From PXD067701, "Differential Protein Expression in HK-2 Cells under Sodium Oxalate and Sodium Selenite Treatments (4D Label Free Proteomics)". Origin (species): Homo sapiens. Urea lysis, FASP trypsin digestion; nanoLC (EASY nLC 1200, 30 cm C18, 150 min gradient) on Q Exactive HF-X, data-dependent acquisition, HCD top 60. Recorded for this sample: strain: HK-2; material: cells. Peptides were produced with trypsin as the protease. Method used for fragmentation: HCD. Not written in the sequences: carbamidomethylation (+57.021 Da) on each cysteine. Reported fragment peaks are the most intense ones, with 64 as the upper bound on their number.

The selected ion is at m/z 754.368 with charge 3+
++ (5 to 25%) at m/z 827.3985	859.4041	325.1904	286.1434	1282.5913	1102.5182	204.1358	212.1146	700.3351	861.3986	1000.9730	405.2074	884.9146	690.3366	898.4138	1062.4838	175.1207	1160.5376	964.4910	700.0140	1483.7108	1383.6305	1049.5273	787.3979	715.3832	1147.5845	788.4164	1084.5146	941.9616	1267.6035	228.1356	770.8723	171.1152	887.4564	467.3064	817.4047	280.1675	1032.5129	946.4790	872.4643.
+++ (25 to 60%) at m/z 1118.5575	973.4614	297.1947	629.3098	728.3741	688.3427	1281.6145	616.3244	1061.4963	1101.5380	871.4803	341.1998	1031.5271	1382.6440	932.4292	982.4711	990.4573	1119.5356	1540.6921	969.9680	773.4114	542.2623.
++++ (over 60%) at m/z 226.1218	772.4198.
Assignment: YPTQEELEAVQNMVSHTER (prob. 99%)
Mods: none; Elemental formula: C95H149N27O35S; Share of listed intensity explained: 24%; Backbone bonds with an ion: 12 of 18; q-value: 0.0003; Taxon: Homo sapiens
Peak assignments: y1 at 175.1207 | y3 at 405.2074 | y4 at 542.2623 | y5 at 629.3098 | y6 at 728.3741 | y7 at 859.4041 | b7 at 861.3986 | y8 at 973.4614 | b8 at 990.4573 | y17^2+ at 1000.9730 | b9 at 1061.4963 | b10 at 1160.5376 | y12-H2O at 1382.6440 | y12-NH3 at 1383.6305